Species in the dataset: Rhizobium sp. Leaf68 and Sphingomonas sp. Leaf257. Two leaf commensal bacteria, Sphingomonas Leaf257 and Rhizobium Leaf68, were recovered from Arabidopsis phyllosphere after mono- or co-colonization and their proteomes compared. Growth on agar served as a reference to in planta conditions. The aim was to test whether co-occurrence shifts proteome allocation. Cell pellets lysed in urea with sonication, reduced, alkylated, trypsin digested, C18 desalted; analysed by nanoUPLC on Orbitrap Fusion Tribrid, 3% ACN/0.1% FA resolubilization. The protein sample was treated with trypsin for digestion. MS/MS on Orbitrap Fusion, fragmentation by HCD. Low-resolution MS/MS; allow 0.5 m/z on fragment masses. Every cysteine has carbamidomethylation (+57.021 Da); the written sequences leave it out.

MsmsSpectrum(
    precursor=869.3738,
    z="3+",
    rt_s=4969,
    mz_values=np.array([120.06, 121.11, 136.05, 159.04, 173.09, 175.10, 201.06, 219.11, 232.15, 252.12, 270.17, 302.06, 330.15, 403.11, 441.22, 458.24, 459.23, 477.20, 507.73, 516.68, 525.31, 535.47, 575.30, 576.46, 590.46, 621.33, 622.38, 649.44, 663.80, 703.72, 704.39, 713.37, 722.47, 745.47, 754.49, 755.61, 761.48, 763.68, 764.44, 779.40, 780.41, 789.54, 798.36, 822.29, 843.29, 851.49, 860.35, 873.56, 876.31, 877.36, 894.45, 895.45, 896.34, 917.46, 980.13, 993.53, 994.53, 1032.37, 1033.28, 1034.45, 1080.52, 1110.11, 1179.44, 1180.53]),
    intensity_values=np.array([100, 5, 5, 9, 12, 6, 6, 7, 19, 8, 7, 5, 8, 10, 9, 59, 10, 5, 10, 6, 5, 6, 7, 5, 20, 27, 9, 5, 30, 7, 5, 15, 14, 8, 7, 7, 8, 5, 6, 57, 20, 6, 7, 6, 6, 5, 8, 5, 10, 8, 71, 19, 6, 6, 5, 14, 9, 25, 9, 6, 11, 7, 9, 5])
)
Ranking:
  [+43.0058]-ESQDHNYDFFVTSVDGTYPEGR (75%)
Precursor neutral mass: 2605.100 Da
Peak identities: immonium F (120.06), immonium Y (136.05), b1 (173.09), y1 (175.10), y2 (232.15), b4^2+ (252.12), y4-NH3 (441.22), y4 (458.24), b8^2+ (516.68), b9^2+ (590.46), y5 (621.33), y5 isotope (622.38), b10^2+ (663.80), b11^2+ (713.37), y6 (722.47), y7-H2O (761.48), y7 (779.40), y7 isotope (780.41), b13-H2O^2+ (798.36), y8 (894.45), y8 isotope (895.45), b7 (917.46), y9 (993.53), y9 isotope (994.53), b8 (1032.37), b8 isotope (1033.28), y10 (1080.52), y19^2+ (1110.11), b9 (1179.44), b9 isotope (1180.53)